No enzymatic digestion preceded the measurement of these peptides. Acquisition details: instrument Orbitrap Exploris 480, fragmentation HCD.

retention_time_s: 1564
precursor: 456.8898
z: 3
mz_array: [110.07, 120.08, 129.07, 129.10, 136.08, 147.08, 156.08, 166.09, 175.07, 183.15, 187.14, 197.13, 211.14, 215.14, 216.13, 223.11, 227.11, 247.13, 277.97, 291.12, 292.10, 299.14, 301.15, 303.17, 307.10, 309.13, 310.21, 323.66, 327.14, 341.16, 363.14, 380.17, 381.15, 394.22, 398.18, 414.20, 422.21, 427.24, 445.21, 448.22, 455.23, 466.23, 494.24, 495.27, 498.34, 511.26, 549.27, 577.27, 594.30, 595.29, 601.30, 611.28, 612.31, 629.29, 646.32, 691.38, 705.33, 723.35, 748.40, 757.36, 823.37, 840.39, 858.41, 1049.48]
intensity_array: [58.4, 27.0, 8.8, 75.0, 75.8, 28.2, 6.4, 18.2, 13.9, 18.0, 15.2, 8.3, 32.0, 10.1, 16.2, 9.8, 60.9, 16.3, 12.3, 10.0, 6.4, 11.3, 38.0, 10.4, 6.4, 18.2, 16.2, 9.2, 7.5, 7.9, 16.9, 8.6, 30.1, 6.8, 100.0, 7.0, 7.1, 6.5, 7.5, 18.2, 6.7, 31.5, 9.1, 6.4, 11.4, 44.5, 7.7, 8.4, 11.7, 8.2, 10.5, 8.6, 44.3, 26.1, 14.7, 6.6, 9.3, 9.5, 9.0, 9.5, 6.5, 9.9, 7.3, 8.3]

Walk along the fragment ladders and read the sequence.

Precursor m/z 456.8898 at 3+ works out to 1367.648 Da neutral mass.

We read the y series from the C-terminus, starting from water plus a proton (19.018):
y2 227.11: +208.09 = possibly A + H
y3 341.16: +114.05 = N
y4 398.18: +57.02 = G
y5 511.26: +113.08 = L/I
y6 612.31: +101.05 = T
Last y ion to MH+: 756.34 = an open gap

b ladder from the N-terminus, baseline proton = 1.007:
b2 175.07: +174.06 = possibly A + C, or S + S
b3 303.17: +128.10 = K
b4 466.23: +163.06 = Y
b5 629.29: +163.06 = Y
b6 757.36: +128.07 = Q
b7 858.41: +101.05 = T

Putting the steps together: [gap 174.06]KYYQTLGN[gap 208.09]. This is not a full sequence. Mass does not tell L from I, so L stands for either.

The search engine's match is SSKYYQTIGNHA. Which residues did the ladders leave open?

SS weighs 174.064, for the gap of 174.06.
HA weighs 208.096, for the gap of 208.09.
Its calculated mass is 1367.647 Da, and the precursor gives 1367.648.

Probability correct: 0.99
Peak annotations:
imm(H): 110.07
imm(Y): 136.08
a2: 147.08
b2: 175.07
int TI-CO: 187.14
int TI-H2O: 197.13
int TI: 215.14
int SK: 216.13
y2: 227.11
int YY-CO: 299.14
b3: 303.17
int GNH: 309.13
int YY: 327.14
y3: 341.16
y4-H2O: 380.17
y4-NH3: 381.15
y4: 398.18
int IGNH: 422.21
b4-H2O: 448.22
int KYY: 455.23
b4: 466.23
y5-NH3: 494.24
y5: 511.26
y6-H2O: 594.30
y6-NH3: 595.29
a5: 601.30
b5-H2O: 611.28
y6: 612.31
b5: 629.29
y7-NH3: 723.35
b6: 757.36
b7-H2O: 840.39
b7: 858.41
y9-NH3: 1049.48